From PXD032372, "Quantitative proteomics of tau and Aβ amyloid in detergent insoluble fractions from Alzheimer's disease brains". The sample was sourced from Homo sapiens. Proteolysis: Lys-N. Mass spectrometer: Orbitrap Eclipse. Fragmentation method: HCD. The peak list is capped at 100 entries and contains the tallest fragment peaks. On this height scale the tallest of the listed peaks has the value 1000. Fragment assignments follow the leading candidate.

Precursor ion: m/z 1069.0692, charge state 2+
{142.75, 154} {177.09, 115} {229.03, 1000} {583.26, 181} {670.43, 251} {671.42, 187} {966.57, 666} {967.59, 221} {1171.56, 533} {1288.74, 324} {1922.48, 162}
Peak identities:
1171.56  y10
670.43  b7
966.57  b11
1288.74  b14 +PPQ
What it could be: {"KVKATAAPAGAPPQPQDLEFT": "possible"}
Precursor neutral mass: 2136.124 Da